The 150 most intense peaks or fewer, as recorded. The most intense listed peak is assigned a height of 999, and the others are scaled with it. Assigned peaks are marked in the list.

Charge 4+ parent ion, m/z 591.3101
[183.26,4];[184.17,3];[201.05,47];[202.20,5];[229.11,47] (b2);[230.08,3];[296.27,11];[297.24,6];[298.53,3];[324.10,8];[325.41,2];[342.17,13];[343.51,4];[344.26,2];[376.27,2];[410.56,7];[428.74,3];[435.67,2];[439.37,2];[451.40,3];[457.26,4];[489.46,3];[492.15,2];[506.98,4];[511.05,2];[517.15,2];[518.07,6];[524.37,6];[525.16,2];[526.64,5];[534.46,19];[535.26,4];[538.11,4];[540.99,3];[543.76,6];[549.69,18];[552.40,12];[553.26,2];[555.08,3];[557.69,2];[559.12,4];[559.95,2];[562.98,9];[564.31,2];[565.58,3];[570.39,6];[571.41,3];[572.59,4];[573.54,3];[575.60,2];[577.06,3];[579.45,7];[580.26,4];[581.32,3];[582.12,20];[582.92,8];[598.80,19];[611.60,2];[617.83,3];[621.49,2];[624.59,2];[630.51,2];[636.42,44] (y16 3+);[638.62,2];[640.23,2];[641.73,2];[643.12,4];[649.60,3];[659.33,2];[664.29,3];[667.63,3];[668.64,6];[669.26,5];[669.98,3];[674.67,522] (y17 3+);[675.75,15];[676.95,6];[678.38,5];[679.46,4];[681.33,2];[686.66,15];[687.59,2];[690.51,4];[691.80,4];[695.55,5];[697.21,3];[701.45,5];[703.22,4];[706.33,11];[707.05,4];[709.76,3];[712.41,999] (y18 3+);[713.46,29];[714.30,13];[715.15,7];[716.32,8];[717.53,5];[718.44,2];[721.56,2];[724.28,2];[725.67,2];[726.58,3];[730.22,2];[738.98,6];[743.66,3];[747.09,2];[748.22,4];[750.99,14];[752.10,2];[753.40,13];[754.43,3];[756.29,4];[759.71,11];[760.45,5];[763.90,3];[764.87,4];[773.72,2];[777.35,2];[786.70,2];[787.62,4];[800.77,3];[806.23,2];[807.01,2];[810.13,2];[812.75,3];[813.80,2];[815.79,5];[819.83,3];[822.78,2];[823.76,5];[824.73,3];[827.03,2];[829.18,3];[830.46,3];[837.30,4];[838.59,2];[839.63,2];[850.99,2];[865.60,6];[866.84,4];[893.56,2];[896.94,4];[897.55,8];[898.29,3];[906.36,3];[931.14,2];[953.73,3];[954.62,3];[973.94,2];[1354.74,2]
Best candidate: DLIDLFQQNLDLDKEKESAK
Probability: 90%
Also possible: nothing close
Modified residues: none
Chemical formula: C103H168N26O37
Calculated mass: 2361.2064 Da
Precursor mass error: +2.1 ppm
Explained intensity: 69%

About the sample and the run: Species listed for the study: Bathymodiolus thermophilus and Bathymodiolus azoricus. Sample details: material: gill tissue. The digesting enzyme was trypsin. Low-resolution MS/MS; allow 0.5 m/z on fragment masses.